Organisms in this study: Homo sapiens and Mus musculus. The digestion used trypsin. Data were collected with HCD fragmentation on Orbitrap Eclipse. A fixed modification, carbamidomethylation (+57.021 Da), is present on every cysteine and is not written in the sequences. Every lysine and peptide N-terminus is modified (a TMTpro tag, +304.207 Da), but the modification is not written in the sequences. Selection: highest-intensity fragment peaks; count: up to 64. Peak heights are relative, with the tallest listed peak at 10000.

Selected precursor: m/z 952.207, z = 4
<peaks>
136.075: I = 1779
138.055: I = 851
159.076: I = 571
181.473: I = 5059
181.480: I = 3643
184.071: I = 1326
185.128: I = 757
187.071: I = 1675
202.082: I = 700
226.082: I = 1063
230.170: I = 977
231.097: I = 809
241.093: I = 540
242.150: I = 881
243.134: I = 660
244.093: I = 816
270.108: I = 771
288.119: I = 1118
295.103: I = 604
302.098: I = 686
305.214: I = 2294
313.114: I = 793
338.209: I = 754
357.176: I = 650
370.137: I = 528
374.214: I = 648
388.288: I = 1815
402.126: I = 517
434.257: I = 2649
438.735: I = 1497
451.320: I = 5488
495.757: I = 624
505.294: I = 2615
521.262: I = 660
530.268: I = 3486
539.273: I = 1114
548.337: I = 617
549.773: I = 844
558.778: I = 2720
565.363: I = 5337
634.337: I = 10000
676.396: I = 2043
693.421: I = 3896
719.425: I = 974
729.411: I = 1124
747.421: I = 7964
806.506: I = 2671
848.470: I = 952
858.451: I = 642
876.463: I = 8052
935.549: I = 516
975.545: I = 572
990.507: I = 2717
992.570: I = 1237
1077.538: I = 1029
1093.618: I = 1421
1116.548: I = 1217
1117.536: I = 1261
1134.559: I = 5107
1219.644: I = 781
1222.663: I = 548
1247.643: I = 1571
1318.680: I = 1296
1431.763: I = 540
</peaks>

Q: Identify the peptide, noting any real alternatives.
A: EAELENSGLALYDGNDDADGETETGEIQNK
Posterior probability: 99%
Other contenders: none

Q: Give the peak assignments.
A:
m/z 634.337: b3+
m/z 876.463: b5+
m/z 747.421: b4+
m/z 451.320: y1+
m/z 565.363: y2+
m/z 1134.559: b8+
m/z 693.421: y3+
m/z 990.507: b6+
m/z 806.506: y4+
m/z 434.257: b1+
m/z 505.294: b2+
m/z 305.214: tag ion
m/z 676.396: y3-NH3+
m/z 136.075: imm(Y)
m/z 187.071: DA internal
m/z 1247.643: b9+
m/z 1093.618: y7+
m/z 184.071: NS-H2O internal
m/z 1318.680: b10+
m/z 1117.536: b8-NH3+
m/z 992.570: y6+
m/z 1116.548: b8-H2O+
m/z 729.411: b4-H2O+
m/z 288.119: GET internal
m/z 226.082: EN-H2O internal
m/z 1077.538: b7+
m/z 719.425: a4+
m/z 848.470: a5+
m/z 242.150: IQ internal
m/z 244.093: EN internal
m/z 231.097: ET internal
m/z 1219.644: a9+
m/z 270.108: GET-H2O internal
m/z 185.128: LA internal
m/z 202.082: NS internal
m/z 302.098: DDA internal
m/z 243.134: EL internal
m/z 357.176: LEN internal
m/z 858.451: b5-H2O+
m/z 548.337: y2-NH3+
m/z 975.545: y6-NH3+
m/z 159.076: TG internal
m/z 1222.663: y8+
m/z 1431.763: b11+
m/z 402.126: DGND internal
m/z 935.549: y5+

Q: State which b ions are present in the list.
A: b1, b2, b3, b4, b5, b6, b7, b8, b9, b10 and b11.

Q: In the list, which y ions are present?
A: y1, y2, y3, y4, y5, y6, y7 and y8.

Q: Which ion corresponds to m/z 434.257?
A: m/z 434.257 is assigned as b1+, that is, the first residue (E), charge 1+.